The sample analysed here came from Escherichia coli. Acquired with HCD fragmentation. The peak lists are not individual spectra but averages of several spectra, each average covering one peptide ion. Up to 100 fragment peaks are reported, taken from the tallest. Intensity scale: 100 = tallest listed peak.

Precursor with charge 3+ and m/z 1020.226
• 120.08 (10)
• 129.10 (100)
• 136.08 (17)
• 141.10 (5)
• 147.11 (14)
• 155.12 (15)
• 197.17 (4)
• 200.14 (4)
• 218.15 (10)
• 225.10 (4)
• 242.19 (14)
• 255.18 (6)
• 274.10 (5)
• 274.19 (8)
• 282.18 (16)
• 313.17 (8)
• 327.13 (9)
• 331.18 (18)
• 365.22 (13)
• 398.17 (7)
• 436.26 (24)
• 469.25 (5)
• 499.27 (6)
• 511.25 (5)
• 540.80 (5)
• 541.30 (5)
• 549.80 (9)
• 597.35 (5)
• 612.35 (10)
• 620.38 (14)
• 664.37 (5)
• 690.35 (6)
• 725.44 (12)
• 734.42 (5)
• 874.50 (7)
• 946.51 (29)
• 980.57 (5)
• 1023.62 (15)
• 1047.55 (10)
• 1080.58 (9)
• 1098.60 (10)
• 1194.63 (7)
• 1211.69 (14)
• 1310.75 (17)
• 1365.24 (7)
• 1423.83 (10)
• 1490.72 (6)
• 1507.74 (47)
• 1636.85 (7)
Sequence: KMAPALLTGNTIVIKPSEFTPN(deam)NAIAFAK
Certainty: 80%
Next best: KMAPALLTGNTIVIKPSEFTPNN(deam)AIAFAK, 15%
Organism: Escherichia coli
Matched peaks under the best match:
- 147.11: y1
- 218.15: y2
- 365.22: y3
- 436.26: y4
- 620.38: y6
- 734.42: y7
- 946.51: y9
- 1047.55: y10
- 1194.63: y11
- 1507.74: y14
- 331.18: b3
- 499.27: b5
- 612.35: b6
- 725.44: b7
- 1098.60: b11
- 549.80: b11++
- 1211.69: b12
- 1310.75: b13
- 1423.83: b14
- 129.10: y1-H2O
- 200.14: y2-H2O
- 1490.72: y14-NH3
- 313.17: b3-H2O
- 1080.58: b11-H2O
- 540.80: b11-H2O++
- 597.35: b12-H2O++
- 242.19: int IK
- 282.18: int PAL
- 327.13: int PN(deam)N
- 398.17: int PN(deam)NA
- 511.25: int PN(deam)NAI
- 120.08: immonium F
- 541.30: b11-H2O++ isotope